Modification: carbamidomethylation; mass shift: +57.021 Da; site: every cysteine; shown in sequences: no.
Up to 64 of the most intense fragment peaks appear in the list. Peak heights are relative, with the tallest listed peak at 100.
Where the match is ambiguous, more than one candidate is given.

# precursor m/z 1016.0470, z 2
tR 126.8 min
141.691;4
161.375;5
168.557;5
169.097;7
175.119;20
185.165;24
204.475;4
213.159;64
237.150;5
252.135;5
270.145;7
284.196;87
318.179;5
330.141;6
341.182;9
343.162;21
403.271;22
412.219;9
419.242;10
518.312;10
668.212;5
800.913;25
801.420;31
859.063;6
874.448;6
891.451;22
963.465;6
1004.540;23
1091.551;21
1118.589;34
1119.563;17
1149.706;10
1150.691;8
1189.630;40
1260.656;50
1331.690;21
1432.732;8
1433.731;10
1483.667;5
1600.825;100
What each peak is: y1 +R 175.12, y3 +LM 419.24, y4 +V 518.31, y7 +CNV 891.45, y8 +I 1004.54, y9 +N 1118.59, y10 +A 1189.63, y11 +A 1260.66, y12 +A 1331.69, y13 +T 1432.73, y15 +PA 1600.83, y15^2 800.91, y16^2 +F 874.45, b2 +LV 213.16, b3 +A 284.20, a2 185.17, int PA 169.10, int PAT-H2O 252.14, int PAT 270.15, int VAF 318.18, int PATA 341.18, int PATAA 412.22, y15^2 iso1 801.42, y13 iso1 1433.73
Candidate peptides:
#1 LVAFPATAAANICNVVLMR (confidence 0.99)
Calculated mass: 2030.0805 Da | Bond coverage: 13 of 18 | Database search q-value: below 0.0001 | Protein: Sidoreflexin (NEMVEDRAFT_v1g98958, A7RZJ3) | Location: 195-213 | Precursor neutral mass: 2030.079 Da

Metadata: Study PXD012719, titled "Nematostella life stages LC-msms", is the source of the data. Sampled organism(s): Nematostella vectensis. Peptides were produced with trypsin as the protease. The mass spectrometer used was Q Exactive, with HCD as the fragmentation method.